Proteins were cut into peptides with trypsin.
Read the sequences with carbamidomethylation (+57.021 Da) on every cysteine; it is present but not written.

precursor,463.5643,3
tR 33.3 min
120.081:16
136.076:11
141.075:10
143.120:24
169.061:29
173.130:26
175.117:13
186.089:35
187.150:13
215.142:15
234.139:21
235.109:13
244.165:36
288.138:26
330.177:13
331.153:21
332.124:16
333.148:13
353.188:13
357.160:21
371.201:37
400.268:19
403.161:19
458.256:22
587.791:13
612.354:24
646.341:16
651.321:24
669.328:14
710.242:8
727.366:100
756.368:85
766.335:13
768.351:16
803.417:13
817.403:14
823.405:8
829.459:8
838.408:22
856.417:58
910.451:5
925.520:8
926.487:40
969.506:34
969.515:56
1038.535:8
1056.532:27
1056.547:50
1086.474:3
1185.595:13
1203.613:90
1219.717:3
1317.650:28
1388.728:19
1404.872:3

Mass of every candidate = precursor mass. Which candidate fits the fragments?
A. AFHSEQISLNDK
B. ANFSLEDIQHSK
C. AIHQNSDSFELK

ANFSLEDIQHSK, choice B. Compare the matched b and y ions: 1 for A, 9 for B and 3 for C.

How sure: near certain
Annotated peaks: 120.081: imm F, 169.061: b2-NH3, 186.089: b2, 235.109: int. FS, 353.188: y3-H2O, 371.201: y3, 403.161: b4-NH3, 612.354: y5, 727.366: y6, 838.408: y7-H2O, 856.417: y7, 969.506: y8, 1038.535: y9-H2O, 1056.532: y9, 1185.595: y10-H2O, 1203.613: y10, 1317.650: y11